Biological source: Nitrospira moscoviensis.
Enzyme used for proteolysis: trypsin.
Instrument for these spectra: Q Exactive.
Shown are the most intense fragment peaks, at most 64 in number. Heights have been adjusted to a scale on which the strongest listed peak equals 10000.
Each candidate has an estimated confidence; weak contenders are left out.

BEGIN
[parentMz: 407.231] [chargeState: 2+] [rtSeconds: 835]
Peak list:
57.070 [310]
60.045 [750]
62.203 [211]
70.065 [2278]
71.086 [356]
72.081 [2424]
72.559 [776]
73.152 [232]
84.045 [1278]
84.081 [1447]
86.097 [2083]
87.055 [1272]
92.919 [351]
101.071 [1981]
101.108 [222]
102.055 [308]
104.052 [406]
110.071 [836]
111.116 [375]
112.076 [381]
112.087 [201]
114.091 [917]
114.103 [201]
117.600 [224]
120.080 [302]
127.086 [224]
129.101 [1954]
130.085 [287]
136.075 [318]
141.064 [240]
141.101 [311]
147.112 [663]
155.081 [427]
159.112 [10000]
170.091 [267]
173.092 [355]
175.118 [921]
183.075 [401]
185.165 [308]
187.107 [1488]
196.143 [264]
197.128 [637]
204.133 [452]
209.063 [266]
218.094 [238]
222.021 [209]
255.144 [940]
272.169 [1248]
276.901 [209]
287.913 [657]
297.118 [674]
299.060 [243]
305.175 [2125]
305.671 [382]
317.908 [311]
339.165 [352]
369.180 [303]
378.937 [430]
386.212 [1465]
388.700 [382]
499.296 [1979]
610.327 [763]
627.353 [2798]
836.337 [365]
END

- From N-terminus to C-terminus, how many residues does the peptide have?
  A total of 7 residues.

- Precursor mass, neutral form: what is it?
  Applying (m/z − 1.00728) × 2 yields 812.447 Da.

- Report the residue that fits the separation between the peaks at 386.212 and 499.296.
  The interval measures 113.084 and matches leucine or isoleucine (L/I), residue mass 113.084.

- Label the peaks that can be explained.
  m/z 175.118: y1 +R
m/z 272.169: y2 +P
m/z 386.212: y3 +N
m/z 499.296: y4 +L
m/z 627.353: y5 +Q
m/z 187.107: b2 +SV
m/z 255.144: y2-NH3
m/z 610.327: y5-NH3
m/z 60.045: a1
m/z 159.112: a2
m/z 70.065: imm P
m/z 72.081: imm V
m/z 84.045: imm Q-NH3
m/z 86.097: imm L/I
m/z 87.055: imm N
m/z 101.071: imm Q
m/z 112.087: imm R-NH3

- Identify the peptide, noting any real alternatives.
  SVQLNPR 99%